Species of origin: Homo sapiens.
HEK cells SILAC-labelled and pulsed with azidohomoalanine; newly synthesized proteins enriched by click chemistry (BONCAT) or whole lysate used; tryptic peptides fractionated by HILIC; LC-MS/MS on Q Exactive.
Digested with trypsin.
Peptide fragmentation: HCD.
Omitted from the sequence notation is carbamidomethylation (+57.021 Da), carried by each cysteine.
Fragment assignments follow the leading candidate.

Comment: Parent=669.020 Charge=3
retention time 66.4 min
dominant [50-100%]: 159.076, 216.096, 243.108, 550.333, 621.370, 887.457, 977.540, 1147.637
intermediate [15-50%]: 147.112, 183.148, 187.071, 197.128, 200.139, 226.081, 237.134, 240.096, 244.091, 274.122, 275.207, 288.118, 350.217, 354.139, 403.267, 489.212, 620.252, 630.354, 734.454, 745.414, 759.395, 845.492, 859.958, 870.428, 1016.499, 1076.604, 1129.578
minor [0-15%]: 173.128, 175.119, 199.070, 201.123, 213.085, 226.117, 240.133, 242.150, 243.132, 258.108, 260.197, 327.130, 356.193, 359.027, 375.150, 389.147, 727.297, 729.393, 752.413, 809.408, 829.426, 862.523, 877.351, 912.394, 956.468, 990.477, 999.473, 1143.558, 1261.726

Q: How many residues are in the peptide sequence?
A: 18 amino acid residues.

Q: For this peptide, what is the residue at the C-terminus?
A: K (lysine).

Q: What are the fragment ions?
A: y5 621.370, b2 159.076, y8 977.540, y10 1147.637, y4 550.333, y9 1076.604, y1 147.112, y2 275.207, y6 734.454, b3 288.118, y3 403.267, y7-17 845.492, b7-18 727.297, internal-NQL 356.193, b4 375.150

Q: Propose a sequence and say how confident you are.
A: TGESQNQLAVDQIAFQKK (confident, 99%)

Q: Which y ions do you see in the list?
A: y1, y2, y3, y4, y5, y6, y8, y9 and y10.